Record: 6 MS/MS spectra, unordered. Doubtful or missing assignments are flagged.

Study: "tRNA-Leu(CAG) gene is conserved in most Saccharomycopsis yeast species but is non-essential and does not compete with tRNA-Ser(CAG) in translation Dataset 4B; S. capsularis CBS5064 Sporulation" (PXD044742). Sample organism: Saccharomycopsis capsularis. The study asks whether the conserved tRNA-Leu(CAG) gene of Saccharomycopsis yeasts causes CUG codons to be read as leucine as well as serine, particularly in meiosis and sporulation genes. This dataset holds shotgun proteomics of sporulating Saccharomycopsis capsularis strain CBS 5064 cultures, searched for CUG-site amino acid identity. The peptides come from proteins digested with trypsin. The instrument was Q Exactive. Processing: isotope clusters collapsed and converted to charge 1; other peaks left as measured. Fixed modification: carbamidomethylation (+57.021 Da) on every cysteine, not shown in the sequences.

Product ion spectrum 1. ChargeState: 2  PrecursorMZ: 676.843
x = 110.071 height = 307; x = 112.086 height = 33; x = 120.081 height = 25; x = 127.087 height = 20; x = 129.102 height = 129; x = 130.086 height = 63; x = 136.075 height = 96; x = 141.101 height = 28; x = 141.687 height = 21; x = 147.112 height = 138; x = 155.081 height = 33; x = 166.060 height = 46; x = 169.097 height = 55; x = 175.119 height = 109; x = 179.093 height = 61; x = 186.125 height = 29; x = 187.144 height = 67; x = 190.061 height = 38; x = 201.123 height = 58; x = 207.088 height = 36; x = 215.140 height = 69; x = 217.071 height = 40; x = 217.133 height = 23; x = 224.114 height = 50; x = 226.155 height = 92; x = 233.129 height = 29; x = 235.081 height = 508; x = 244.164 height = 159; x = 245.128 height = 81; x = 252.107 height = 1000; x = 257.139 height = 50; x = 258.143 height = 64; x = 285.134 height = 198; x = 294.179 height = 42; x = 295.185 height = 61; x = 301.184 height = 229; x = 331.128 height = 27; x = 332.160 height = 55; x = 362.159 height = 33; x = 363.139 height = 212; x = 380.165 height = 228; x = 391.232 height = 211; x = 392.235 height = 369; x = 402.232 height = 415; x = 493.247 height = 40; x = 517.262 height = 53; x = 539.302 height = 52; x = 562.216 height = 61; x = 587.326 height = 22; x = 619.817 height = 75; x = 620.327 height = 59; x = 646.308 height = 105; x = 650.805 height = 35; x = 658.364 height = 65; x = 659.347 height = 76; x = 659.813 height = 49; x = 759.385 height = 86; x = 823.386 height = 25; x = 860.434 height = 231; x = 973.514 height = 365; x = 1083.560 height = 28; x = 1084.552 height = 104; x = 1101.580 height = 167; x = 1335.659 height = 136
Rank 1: NHQITIEDTGPK
Confidence: 0.99
Alternative assignments: none
Backbone bonds with an ion: 11 of 11
Stretches of unproven order: none
Fragment assignments: 110.07 -> H immonium, 127.09 -> internal-GP-CO, 129.10 -> y1-H2O, 130.09 -> y1-NH3, 147.11 -> y1, 155.08 -> internal-GP, 187.14 -> internal-IT-CO, 215.14 -> internal-IT, 224.11 -> a2, 226.16 -> y2-H2O, 235.08 -> b2-NH3, 244.16 -> y2, 252.11 -> b2, 301.18 -> y3, 362.16 -> b3-H2O, 363.14 -> b3-NH3, 380.17 -> b3, 402.23 -> y4, 493.25 -> b4, 517.26 -> y5, 619.82 -> y11++, 646.31 -> y6, 759.39 -> y7, 860.43 -> y8, 973.51 -> y9, 1083.56 -> y10-H2O, 1084.55 -> y10-NH3, 1101.58 -> y10

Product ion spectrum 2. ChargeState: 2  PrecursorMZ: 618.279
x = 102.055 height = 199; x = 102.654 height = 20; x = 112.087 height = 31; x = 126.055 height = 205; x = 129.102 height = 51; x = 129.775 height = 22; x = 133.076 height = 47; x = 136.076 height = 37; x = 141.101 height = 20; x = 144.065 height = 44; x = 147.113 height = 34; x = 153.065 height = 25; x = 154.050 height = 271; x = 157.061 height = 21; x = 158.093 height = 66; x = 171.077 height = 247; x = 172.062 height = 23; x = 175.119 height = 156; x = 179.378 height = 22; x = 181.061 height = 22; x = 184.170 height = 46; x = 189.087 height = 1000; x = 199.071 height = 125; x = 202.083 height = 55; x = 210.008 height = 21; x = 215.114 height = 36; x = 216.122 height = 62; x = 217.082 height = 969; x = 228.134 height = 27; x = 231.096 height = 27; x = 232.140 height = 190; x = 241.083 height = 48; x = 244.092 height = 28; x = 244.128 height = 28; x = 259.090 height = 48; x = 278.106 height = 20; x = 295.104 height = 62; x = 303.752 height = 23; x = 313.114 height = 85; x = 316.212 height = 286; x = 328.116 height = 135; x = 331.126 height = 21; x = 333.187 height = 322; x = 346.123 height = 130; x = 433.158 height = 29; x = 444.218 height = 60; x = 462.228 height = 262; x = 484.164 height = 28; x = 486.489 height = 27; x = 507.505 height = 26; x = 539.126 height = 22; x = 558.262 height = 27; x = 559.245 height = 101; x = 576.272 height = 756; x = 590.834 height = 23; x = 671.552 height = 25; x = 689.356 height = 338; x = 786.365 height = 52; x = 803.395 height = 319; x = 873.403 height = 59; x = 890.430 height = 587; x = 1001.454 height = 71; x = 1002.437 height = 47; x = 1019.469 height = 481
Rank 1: SEESNLNETGR
Confidence: 0.99
Alternative assignments: none
Backbone bonds with an ion: 9 of 10
Stretches of unproven order: S1-E2
Fragment assignments: 102.06 -> E immonium, 112.09 -> R-NH3 immonium, 158.09 -> y1-NH3, 175.12 -> y1, 189.09 -> a2, 199.07 -> b2-H2O, 202.08 -> internal-SN, 215.11 -> y2-NH3, 217.08 -> b2, 228.13 -> internal-NL, 231.10 -> internal-ET, 232.14 -> y2, 241.08 -> internal-EE-H2O, 244.09 -> internal-NE, 259.09 -> internal-EE, 313.11 -> internal-ESN-H2O, 328.12 -> b3-H2O, 331.13 -> internal-ESN, 333.19 -> y3, 346.12 -> b3, 433.16 -> b4, 444.22 -> y4-H2O, 462.23 -> y4, 558.26 -> y5-H2O, 559.25 -> y5-NH3, 576.27 -> y5, 689.36 -> y6, 786.37 -> y7-NH3, 803.40 -> y7, 873.40 -> y8-NH3, 890.43 -> y8, 1001.45 -> y9-H2O, 1002.44 -> y9-NH3, 1019.47 -> y9

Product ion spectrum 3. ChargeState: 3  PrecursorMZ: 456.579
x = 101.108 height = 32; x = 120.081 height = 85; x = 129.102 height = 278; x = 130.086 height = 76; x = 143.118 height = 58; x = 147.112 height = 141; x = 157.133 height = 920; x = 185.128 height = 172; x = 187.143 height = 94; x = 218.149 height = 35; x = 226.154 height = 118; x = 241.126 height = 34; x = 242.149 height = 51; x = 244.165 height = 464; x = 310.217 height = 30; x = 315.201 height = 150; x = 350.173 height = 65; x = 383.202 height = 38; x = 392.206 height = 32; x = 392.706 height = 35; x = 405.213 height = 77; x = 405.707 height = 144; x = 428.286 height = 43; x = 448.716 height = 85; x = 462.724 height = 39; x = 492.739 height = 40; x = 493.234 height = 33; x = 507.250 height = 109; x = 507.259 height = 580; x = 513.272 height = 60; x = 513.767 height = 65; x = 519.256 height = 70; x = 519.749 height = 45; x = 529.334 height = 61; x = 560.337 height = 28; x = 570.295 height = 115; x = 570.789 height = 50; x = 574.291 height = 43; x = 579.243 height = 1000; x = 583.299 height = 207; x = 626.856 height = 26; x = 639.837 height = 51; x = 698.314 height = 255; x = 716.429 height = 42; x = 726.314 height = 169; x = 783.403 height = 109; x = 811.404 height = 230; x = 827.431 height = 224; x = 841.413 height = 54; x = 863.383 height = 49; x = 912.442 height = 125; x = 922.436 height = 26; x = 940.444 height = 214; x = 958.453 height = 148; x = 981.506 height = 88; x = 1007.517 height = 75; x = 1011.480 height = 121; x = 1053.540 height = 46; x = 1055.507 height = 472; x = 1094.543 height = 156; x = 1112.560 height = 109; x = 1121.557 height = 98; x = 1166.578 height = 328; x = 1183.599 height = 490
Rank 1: KVSIEEGKQLAK plus a calcium ion in place of two protons (+37.947 Da), site not determined
Confidence: 0.40
Alternative assignments: none
Fragment assignments: 101.11 -> a1, 129.10 -> y1-H2O, 130.09 -> y1-NH3, 147.11 -> y1, 218.15 -> y2, 315.20 -> b3, 428.29 -> b4, 519.26 -> b9++, 570.79 -> y10++, 811.40 -> y7, 922.44 -> y8-H2O, 940.44 -> y8, 1053.54 -> y9

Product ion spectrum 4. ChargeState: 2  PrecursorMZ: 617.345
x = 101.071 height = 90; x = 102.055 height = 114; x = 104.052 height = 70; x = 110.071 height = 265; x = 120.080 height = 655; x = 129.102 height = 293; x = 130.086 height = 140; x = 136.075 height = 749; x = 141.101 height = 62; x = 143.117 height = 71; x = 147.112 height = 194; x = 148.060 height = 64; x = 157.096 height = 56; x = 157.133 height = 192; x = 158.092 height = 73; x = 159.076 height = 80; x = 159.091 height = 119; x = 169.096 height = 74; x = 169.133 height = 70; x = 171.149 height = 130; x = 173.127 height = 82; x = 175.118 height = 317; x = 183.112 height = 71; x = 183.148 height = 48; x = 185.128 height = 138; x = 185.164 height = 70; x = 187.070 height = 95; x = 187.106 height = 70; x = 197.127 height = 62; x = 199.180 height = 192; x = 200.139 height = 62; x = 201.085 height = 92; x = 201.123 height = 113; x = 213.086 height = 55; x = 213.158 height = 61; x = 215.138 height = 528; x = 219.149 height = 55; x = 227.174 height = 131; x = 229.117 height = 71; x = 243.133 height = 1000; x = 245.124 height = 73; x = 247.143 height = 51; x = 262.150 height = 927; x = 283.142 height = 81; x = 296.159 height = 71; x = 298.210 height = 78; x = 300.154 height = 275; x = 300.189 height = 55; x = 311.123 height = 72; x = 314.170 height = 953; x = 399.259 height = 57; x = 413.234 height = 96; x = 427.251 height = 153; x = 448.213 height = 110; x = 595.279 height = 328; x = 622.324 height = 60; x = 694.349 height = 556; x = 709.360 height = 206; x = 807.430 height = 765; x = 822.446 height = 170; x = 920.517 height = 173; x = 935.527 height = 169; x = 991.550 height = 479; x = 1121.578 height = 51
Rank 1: IEAILVFADSR
Confidence: 0.99
Alternative assignments: none
Backbone bonds with an ion: 8 of 10
Stretches of unproven order: I1-E2, A8-D9
Fragment assignments: 102.06 -> E immonium, 120.08 -> F immonium, 157.13 -> internal-AI-CO, 158.09 -> y1-NH3, 159.08 -> internal-AD-CO, 175.12 -> y1, 185.13 -> internal-AI, 185.16 -> internal-LV-CO, 187.07 -> internal-AD, 199.18 -> internal-IL-CO, 201.09 -> internal-EA, 213.16 -> internal-LV, 215.14 -> a2, 219.15 -> internal-VF-CO, 227.17 -> internal-IL, 243.13 -> b2, 245.12 -> y2-NH3, 247.14 -> internal-VF, 262.15 -> y2, 296.16 -> b3-H2O, 298.21 -> internal-AIL, 314.17 -> b3, 399.26 -> a4, 427.25 -> b4, 448.21 -> y4, 595.28 -> y5, 694.35 -> y6, 807.43 -> y7, 920.52 -> y8, 991.55 -> y9

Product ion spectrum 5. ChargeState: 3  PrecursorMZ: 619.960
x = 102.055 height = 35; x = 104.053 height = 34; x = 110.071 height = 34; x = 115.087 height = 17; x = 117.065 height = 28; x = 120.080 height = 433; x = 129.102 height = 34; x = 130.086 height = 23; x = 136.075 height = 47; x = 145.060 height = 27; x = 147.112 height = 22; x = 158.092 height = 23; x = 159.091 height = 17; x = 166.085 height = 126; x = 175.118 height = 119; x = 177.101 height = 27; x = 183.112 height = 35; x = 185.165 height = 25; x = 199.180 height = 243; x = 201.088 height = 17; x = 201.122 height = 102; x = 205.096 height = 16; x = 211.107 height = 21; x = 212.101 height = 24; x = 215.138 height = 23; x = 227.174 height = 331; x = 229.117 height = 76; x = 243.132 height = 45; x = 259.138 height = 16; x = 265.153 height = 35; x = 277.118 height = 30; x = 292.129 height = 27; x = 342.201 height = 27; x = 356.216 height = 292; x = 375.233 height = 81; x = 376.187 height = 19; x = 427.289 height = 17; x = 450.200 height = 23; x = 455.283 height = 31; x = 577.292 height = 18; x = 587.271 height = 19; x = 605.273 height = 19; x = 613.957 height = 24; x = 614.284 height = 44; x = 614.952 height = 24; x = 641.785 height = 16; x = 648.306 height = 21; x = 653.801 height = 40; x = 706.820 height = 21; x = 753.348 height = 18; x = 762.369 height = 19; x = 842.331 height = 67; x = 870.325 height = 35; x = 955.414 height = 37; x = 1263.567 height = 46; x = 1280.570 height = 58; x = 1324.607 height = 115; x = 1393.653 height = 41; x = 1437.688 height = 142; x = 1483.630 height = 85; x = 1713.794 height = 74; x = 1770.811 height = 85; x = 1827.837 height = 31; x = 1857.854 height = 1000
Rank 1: SGFELPANIISNSDVTR, carrying a calcium ion in place of two protons (+37.947 Da) at an undetermined site
Confidence: 0.90
Alternative assignments: none
Fragment assignments: 102.06 -> E immonium, 117.07 -> a2, 120.08 -> F immonium, 145.06 -> b2, 158.09 -> y1-NH3, 175.12 -> y1, 259.14 -> y2-NH3, 292.13 -> b3, 375.23 -> y3, 605.27 -> y11-H2O++, 613.96 -> p-H2O+++, 614.28 -> y11++, 653.80 -> y12-H2O++, 1324.61 -> y12, 1437.69 -> y13, 1483.63 -> b14, 1713.79 -> y15, 1770.81 -> y16, 1857.85 -> p

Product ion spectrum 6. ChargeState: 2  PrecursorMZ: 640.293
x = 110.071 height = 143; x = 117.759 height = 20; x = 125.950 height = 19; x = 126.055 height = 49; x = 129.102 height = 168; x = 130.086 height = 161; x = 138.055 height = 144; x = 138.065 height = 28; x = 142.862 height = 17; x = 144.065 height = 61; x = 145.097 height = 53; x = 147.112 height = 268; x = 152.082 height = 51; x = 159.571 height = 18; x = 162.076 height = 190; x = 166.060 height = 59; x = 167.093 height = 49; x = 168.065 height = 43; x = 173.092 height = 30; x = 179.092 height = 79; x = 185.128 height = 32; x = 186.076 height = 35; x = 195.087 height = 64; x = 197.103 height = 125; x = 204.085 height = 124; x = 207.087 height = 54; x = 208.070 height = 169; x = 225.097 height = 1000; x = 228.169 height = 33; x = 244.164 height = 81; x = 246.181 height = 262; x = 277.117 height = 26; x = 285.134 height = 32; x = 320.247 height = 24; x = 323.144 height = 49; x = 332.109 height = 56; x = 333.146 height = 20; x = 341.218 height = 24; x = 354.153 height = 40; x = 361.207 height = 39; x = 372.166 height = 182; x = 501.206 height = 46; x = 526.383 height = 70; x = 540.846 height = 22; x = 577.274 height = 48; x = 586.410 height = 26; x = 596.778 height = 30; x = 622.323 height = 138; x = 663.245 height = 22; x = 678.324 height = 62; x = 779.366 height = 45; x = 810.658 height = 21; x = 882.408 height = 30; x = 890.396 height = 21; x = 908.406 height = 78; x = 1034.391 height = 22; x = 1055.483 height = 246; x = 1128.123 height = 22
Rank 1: SHFETTTDDVK
Confidence: 0.99
Alternative assignments: none
Backbone bonds with an ion: 9 of 10
Stretches of unproven order: T7-D8
Fragment assignments: 110.07 -> H immonium, 129.10 -> y1-H2O, 130.09 -> y1-NH3, 147.11 -> y1, 197.10 -> a2, 207.09 -> b2-H2O, 225.10 -> b2, 228.17 -> y2-H2O, 246.18 -> y2, 277.12 -> internal-FE, 285.13 -> internal-HF, 332.11 -> internal-TDD, 354.15 -> b3-H2O, 361.21 -> y3, 372.17 -> b3, 501.21 -> b4, 577.27 -> y5, 596.78 -> y10++, 678.32 -> y6, 779.37 -> y7, 890.40 -> y8-H2O, 908.41 -> y8, 1034.39 -> b9, 1055.48 -> y9